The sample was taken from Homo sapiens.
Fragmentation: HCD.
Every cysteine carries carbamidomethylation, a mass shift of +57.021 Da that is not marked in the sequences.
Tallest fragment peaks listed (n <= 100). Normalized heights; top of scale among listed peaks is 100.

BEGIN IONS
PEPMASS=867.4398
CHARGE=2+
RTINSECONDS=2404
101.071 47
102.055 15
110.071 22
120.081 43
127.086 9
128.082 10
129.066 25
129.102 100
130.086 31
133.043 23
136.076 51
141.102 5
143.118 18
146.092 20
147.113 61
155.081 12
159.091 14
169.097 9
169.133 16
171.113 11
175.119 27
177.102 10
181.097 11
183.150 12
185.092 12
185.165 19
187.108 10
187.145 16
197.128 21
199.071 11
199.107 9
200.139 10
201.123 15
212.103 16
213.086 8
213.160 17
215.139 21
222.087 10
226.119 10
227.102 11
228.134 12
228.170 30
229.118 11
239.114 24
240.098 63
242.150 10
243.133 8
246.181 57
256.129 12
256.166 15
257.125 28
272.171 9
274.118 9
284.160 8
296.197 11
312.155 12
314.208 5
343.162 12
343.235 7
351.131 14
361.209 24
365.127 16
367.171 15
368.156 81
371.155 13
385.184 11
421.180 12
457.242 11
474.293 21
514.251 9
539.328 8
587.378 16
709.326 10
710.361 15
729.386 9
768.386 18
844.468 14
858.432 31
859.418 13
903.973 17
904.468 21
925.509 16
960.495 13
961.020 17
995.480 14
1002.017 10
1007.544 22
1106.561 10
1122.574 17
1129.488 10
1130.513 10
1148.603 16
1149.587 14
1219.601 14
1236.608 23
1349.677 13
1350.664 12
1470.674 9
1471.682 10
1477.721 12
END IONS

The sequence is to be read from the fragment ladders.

Precursor m/z = 867.4398, charge = 2+, neutral mass = 1732.865 Da.

y series (read from the C-terminus; start 19.018, water plus a proton):
y1 147.113: +128.095 = K
y2 246.181: +99.068 = V
y3 361.209: +115.028 = D
y4 474.293: +113.084 = L/I
y5 587.378: +113.085 = L/I
y7 844.468: +257.090 = tentatively C(+57.02) + P, or E + Q, order unknown
y8 1007.544: +163.076 = Y
y9 1122.574: +115.030 = D
y10 1236.608: +114.034 = N
Whole peptide (MH+) minus the last y ion: 497.26 = a stretch that the mass alone does not identify

The b ions, taken from the N-terminus, build up from a proton (1.007):
b2 257.125: +256.118 = possibly Q + Q
b3 385.184: +128.059 = Q

From b 385.184, y 1236.608 and the neutral mass: 113.09 = L/I

What the steps support is (256.118 Da)QLNDY(257.090 Da)LLDVK; they leave the rest open. Any L could be I.

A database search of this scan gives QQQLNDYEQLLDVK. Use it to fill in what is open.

QQ accounts for the 256.118 gap (calc. 256.117).
EQ accounts for the 257.090 gap (calc. 257.101).
Total: 1732.863 Da calculated, 1732.865 Da from the precursor.

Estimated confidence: 0.99
What each peak is: 101.071 [a1], 102.055 [immonium E], 129.102 [y1-18], 130.086 [y1-17], 136.076 [immonium Y], 147.113 [y1], 228.170 [y2-18], 239.114 [b2-18], 240.098 [b2-17], 246.181 [y2], 257.125 [b2], 343.162 [internal LND], 361.209 [y3], 367.171 [b3-18], 368.156 [b3-17], 385.184 [b3], 474.293 [y4], 587.378 [y5], 709.326 [b6-18], 844.468 [y7], 858.432 [parent-18^2], 1007.544 [y8], 1122.574 [y9], 1129.488 [b9-18], 1219.601 [y10-17], 1236.608 [y10], 1470.674 [b12-18], 1471.682 [b12-17]